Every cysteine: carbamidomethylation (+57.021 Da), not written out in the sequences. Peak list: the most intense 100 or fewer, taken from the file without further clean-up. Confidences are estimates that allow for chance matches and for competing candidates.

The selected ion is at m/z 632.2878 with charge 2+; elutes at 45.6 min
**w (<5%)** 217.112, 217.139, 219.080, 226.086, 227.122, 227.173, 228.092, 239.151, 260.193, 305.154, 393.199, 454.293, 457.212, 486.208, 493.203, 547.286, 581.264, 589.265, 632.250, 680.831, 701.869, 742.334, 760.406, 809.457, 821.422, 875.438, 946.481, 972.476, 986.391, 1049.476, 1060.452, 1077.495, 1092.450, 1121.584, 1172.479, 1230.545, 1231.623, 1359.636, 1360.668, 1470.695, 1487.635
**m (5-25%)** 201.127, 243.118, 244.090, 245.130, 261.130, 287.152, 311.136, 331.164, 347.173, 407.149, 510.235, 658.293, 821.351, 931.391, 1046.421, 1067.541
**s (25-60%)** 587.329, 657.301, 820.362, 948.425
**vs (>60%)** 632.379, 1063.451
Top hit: TVDQYFYGDR
Assignment confidence: 0.99
PTMs: none | Mass error: +3.4 ppm | Precursor neutral mass: 1262.561 Da | Order not fixed by the main ion series: T1-V2, G8-R10
Assigned peaks: 201.127 (b_2), 347.173 (y_3), 493.203 (y_4-NH3), 510.235 (y_4), 589.265 (b_5-H2O), 657.301 (y_5), 820.362 (y_6), 931.391 (y_7-NH3), 948.425 (y_7), 1046.421 (y_8-NH3), 1063.451 (y_8)

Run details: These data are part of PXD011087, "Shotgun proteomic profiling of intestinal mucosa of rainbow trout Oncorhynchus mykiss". The biological source of the sample is Oncorhynchus mykiss. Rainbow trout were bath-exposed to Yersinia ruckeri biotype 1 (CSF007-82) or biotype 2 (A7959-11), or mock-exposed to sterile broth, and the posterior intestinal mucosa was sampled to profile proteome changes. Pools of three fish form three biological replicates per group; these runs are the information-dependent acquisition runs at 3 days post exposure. Sample conditions: material: posterior intestinal mucosa; treatment: Yersinia ruckeri biotype 1 (CSF007-82) bath exposure; time: 3 days post exposure; extract: FASP tryptic digest. The proteins were cleaved with trypsin. Instrument = TripleTOF 5600.